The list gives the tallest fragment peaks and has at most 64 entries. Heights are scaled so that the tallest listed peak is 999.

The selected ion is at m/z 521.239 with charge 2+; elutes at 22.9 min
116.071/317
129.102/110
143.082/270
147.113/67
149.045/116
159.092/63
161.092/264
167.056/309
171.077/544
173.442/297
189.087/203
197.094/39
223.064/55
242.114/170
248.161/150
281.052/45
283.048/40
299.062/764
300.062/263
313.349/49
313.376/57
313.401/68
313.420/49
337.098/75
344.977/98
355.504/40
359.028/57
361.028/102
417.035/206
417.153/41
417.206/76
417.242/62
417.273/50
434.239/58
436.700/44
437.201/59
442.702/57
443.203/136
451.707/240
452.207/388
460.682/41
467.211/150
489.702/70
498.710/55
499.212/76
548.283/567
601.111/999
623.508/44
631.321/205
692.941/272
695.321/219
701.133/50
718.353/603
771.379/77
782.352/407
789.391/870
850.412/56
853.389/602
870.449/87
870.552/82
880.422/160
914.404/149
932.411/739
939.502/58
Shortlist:
  STASM(ox)GGWTK: 0.99
Monoisotopic mass: 1040.4597 Da; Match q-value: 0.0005; Protein match: Ubiquitin carboxyl-terminal hydrolase 54 (USP54, Q70EL1); Position in protein: 717-726; Precursor neutral mass: 1040.463 Da
Assigned peaks: 129.102: y1-H2O, 147.113: y1, 159.092: immonium W, 161.092: a2, 171.077: b2-H2O, 189.087: b2, 242.114: b3-H2O, 248.161: y2, 434.239: y3, 548.283: y5, 631.321: y6-CH4SO, 695.321: y6, 718.353: y7-CH4SO, 782.352: y7, 789.391: y8-CH4SO, 853.389: y8

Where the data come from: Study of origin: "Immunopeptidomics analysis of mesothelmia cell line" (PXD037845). The biological source of the sample is Homo sapiens. Measurement was carried out with no protease digestion. Note that the instrument was Orbitrap Fusion.